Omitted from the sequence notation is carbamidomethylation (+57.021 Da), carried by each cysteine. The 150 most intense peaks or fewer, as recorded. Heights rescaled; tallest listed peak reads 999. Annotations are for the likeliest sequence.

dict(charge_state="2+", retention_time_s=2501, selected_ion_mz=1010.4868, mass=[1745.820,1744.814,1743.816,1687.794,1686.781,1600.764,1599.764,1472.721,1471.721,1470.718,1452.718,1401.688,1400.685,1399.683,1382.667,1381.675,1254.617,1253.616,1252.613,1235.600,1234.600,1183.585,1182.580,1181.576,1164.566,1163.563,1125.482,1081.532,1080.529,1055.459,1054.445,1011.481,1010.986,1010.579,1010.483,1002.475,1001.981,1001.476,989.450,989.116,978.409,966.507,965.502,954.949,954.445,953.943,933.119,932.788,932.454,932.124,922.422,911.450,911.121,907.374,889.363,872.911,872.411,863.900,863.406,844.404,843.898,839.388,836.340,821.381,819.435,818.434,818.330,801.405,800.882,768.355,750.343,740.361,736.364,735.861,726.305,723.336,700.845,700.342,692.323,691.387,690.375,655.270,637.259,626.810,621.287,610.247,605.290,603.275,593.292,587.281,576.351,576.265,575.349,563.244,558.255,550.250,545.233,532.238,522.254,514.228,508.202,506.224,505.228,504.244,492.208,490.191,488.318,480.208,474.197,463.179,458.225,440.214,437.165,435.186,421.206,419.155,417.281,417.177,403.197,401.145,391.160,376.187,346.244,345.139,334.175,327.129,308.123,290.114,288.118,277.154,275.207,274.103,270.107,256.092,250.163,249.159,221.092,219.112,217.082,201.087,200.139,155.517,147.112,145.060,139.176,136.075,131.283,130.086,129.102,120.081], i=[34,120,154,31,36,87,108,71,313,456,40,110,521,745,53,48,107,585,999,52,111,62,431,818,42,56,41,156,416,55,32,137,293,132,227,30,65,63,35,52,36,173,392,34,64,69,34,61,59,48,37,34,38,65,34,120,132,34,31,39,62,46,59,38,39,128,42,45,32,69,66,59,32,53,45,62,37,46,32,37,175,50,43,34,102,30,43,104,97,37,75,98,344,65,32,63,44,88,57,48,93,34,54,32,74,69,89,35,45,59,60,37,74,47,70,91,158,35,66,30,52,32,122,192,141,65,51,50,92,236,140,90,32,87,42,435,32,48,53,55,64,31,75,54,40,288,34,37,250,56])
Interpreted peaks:
147.112	y1
275.207	y2
346.244	y3
417.281	y4
488.318	y5
575.349	y6
690.375	y7
818.434	y8
965.502	y9
1080.529	y10
1181.576	y11
1252.613	y12
626.810	y12²⁺
1399.683	y13
700.342	y13²⁺
1470.718	y14
735.861	y14²⁺
1599.764	y15
1686.781	y16
843.898	y16²⁺
1743.816	y17
872.411	y17²⁺
953.943	y18²⁺
277.154	b2
334.175	b3
421.206	b4
550.250	b5
621.287	b6
768.355	b7
839.388	b8
1055.459	b10
129.102	y1-H2O
130.086	y1-NH3
801.405	y8-NH3
1163.563	y11-H2O
1234.600	y12-H2O
1381.675	y13-H2O
1452.718	y14-H2O
863.406	y17-H2O²⁺
403.197	b4-H2O
532.238	b5-H2O
603.275	b6-H2O
750.343	b7-H2O
821.381	b8-H2O
922.422	b9-H2O
249.159	a2
522.254	a5
593.292	a6
740.361	a7
1001.476	precursor-H2O²⁺
1010.483	precursor²⁺
145.060	int(GS)
200.139	int(AK)
201.087	int(EA)
217.082	int(SE)
219.112	int(AF)
221.092	int(YG)
256.092	int(GSE-H2O)
270.107	int(SEA-H2O)
274.103	int(GSE)
288.118	int(SEA)
290.114	int(YGS-H2O)
308.123	int(YGS)
345.139	int(GSEA)
391.160	int(DFQ)
435.186	int(SEAF)
437.165	int(YGSE)
492.208	int(TDFQ)
120.081	Imm-F
136.075	Imm-Y
250.163	a2 isotope
576.351	y6 isotope
700.845	y13²⁺ isotope
736.364	y14²⁺ isotope
819.435	y8 isotope
844.404	y16²⁺ isotope
872.911	y17²⁺ isotope
954.445	y18²⁺ isotope
954.949	y18²⁺ 2nd isotope
966.507	y9 isotope
1001.981	precursor-H2O²⁺ isotope
1002.475	precursor-H2O²⁺ 2nd isotope
1010.986	precursor²⁺ isotope
1011.481	precursor²⁺ 2nd isotope
1081.532	y10 isotope
1164.566	y11-H2O isotope
1182.580	y11 isotope
1183.585	y11 2nd isotope
1235.600	y12-H2O isotope
1253.616	y12 isotope
1254.617	y12 2nd isotope
1382.667	y13-H2O isotope
1400.685	y13 isotope
1401.688	y13 2nd isotope
1471.721	y14 isotope
1472.721	y14 2nd isotope
1600.764	y15 isotope
1687.794	y16 isotope
1744.814	y17 isotope
1745.820	y17 2nd isotope
Sequences that fit:
1. LYGSEAFATDFQDSAAAKK, near certain, 99%
Modified residues: none | Chemical formula: C90H134N22O31 | Theoretical neutral mass: 2018.9585 Da | Mass error: +0.3 ppm | Intensity explained: 85% | Backbone bonds with an ion: 18 of 18 | From protein: Alpha-1-antichymotrypsin (SERPINA3, P01011) | Residues: 160-178 | Protein's organism: Homo sapiens | Order taken from the database: none

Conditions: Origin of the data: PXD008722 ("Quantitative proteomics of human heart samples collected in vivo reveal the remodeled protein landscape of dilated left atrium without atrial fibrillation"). The sample material stems from Homo sapiens. Conditions of this sample: material: right atrium biopsy; clinical group: mitral valve regurgitation; fraction: 3. For digestion, trypsin was used. Fragmentation: HCD; instrument: Q Exactive.